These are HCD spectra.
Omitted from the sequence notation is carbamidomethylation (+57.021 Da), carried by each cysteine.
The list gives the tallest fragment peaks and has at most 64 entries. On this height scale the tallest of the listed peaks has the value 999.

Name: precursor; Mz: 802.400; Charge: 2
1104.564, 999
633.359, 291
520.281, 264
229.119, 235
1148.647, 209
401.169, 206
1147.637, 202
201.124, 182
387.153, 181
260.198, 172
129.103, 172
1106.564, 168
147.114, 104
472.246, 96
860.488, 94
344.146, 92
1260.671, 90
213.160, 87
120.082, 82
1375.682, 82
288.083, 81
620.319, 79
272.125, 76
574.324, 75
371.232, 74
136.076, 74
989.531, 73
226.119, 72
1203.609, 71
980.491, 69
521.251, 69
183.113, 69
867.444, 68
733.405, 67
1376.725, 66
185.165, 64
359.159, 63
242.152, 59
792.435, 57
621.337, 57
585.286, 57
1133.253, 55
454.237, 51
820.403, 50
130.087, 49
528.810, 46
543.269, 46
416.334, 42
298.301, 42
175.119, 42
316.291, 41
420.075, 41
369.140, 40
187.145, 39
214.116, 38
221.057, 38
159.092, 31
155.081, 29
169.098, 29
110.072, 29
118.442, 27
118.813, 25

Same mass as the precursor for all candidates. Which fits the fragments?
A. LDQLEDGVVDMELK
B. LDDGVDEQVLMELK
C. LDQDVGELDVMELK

B = LDDGVDEQVLMELK.

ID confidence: very strong
Matched peaks:
129.103  y1-18
130.087  y1-17
147.114  y1
185.165  internal-VL-28
201.124  a2
213.160  internal-VL
229.119  b2
260.198  y2
272.125  internal-DGV
288.083  internal-DDG
344.146  b3
371.232  y3-18
387.153  internal-DDGV
401.169  b4
520.281  y4
633.359  y5
860.488  y7
989.531  y8
1104.564  y9
1375.682  y12